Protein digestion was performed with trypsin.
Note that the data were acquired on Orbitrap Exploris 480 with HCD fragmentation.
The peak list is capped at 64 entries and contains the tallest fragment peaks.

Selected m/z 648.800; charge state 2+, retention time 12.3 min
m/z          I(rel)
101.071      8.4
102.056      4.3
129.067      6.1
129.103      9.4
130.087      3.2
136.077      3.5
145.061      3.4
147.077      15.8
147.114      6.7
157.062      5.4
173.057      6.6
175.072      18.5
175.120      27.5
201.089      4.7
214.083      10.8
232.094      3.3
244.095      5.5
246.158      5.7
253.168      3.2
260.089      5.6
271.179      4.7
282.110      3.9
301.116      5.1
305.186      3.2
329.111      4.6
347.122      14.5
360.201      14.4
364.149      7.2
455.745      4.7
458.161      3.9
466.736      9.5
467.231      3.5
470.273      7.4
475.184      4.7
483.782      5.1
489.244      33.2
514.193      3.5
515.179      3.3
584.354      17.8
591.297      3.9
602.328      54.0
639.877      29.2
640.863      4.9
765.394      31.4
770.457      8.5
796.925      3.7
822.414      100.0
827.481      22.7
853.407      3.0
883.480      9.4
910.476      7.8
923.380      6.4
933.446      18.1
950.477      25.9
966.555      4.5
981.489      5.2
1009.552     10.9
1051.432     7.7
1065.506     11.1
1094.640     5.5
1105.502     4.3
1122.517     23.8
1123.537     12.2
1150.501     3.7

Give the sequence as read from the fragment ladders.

For the precursor at m/z 648.800 in charge state 2+, the neutral mass is 1295.585 Da.

Take water plus a proton (19.018) as the start and read the y series from the C-terminus:
y1 175.120: +156.102 = R
y2 246.158: +71.038 = A
y3 360.201: +114.043 = N
y4 489.244: +129.043 = E
y5 602.328: +113.084 = L/I
y6 765.394: +163.066 = Y
y7 822.414: +57.020 = G
y8 950.477: +128.063 = Q
y9 1065.506: +115.029 = D
y10 1122.517: +57.011 = G
Whole peptide (MH+) minus the last y ion: 174.08 = a gap consistent with S + S

b ladder as read from the N-terminus, with a proton (1.007) as the base:
b2 175.072: +174.065 = a gap consistent with A + C, or S + S
b3 232.094: +57.022 = G
b4 347.122: +115.028 = D
b5 475.184: +128.062 = Q
b 1051.432: +576.248 = a gap of unknown composition
Remaining mass between the last b ion and MH+ - H2O: 227.15 = a gap consistent with A + R, or K + V

So far the sequence reads <gap 174.065>GDQGYLENAR, with masses in place of the unread parts. Mass does not tell L from I, so L stands for either.

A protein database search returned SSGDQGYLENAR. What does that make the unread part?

174.065 = SS (calculated 174.064)
The whole peptide comes to 1295.574 Da, against 1295.585 measured.

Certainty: 99%
Peak assignments:
* 175.120 = y1 +R
* 246.158 = y2 +A
* 360.201 = y3 +N
* 489.244 = y4 +E
* 602.328 = y5 +L
* 765.394 = y6 +Y
* 822.414 = y7 +G
* 950.477 = y8 +Q
* 1065.506 = y9 +D
* 1122.517 = y10 +G
* 175.072 = b2 +SS
* 232.094 = b3 +G
* 347.122 = b4 +D
* 475.184 = b5 +Q
* 1051.432 = b10
* 933.446 = y8-NH3
* 466.736 = y8-H2O^2
* 467.231 = y8-NH3^2
* 1105.502 = y10-NH3
* 157.062 = b2-H2O
* 214.083 = b3-H2O
* 329.111 = b4-H2O
* 514.193 = b6-H2O
* 515.179 = b6-NH3
* 147.077 = a2
* 145.061 = int(SG)
* 173.057 = int(GD)
* 244.095 = int(DQ)
* 260.089 = int(SGD)
* 301.116 = int(GDQ)
* 101.071 = imm Q
* 102.056 = imm E
* 136.077 = imm Y
Looks chimeric with: EALRGPGSAAVIR [z=2] - b2 201.089, b4 470.273, y8 770.457, y9 827.481, b10 910.476, b11 1009.552